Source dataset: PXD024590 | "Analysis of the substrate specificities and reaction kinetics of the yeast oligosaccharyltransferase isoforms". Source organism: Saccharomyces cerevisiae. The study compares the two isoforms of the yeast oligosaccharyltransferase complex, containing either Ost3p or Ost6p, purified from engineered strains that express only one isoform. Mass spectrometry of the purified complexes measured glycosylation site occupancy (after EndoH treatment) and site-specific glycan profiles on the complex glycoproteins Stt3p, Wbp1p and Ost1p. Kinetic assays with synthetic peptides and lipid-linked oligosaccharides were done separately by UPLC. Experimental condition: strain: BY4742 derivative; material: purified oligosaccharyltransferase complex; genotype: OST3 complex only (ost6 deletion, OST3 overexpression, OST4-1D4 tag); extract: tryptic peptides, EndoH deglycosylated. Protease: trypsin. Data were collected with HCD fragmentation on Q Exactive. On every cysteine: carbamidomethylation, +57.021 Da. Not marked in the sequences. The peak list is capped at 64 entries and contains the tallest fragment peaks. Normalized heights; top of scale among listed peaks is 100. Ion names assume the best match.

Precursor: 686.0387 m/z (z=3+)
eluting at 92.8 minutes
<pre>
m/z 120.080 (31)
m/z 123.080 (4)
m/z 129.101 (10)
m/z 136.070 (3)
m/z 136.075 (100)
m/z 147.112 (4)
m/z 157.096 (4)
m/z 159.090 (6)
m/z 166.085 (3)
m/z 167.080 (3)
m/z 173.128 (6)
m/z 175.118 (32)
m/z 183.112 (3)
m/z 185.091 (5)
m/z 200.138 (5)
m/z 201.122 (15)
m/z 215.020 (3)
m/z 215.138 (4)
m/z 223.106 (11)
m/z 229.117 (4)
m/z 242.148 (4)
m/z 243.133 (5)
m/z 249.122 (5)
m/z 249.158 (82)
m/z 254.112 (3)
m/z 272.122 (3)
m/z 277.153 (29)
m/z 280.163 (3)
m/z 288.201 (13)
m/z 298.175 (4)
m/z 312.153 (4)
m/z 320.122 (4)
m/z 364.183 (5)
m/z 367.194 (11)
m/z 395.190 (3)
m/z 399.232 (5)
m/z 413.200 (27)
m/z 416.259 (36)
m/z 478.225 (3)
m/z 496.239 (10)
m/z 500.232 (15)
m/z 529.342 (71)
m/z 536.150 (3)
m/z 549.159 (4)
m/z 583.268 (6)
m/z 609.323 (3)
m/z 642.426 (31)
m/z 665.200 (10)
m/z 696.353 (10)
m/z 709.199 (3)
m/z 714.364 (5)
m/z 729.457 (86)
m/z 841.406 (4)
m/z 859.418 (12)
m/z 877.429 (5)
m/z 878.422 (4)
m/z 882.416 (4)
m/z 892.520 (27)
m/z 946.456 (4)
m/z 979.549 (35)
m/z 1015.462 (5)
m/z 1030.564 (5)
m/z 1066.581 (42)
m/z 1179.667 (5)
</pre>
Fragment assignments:
m/z 175.12: y1 +R
m/z 288.20: y2 +L
m/z 416.26: y3 +Q
m/z 529.34: y4 +L
m/z 642.43: y5 +L
m/z 729.46: y6 +S
m/z 892.52: y7 +Y
m/z 979.55: y8 +S
m/z 1066.58: y9 +S
m/z 1179.67: y10 +L
m/z 277.15: b2 +YI
m/z 364.18: b3 +S
m/z 877.43: b8
m/z 399.23: y3-NH3
m/z 859.42: b8-H2O
m/z 249.16: a2
m/z 157.10: SP-CO internal
m/z 167.08: SP-H2O internal
m/z 173.13: IS-CO internal
m/z 183.11: IS-H2O internal
m/z 185.09: SP internal
m/z 201.12: IS internal
m/z 215.14: TL internal
m/z 229.12: LD internal
m/z 242.15: LQ internal
m/z 254.11: SPS-H2O internal
m/z 272.12: SPS internal
m/z 280.16: ISP-H2O internal
m/z 298.18: ISP internal
m/z 413.20: PSLD internal
m/z 136.08: immonium Y
Best match: YISPSLDTLSSYSLLQLR
P(correct): 99%
Modified residues: none
Theoretical neutral mass: 2055.0888 Da
Intensity explained: 77%
Backbone bonds with an ion: 12 of 17
From protein: Nucleoporin NUP116/NSP116 (NUP116, Q02630)
Location: 971-988
Termini: one end was not made by the enzyme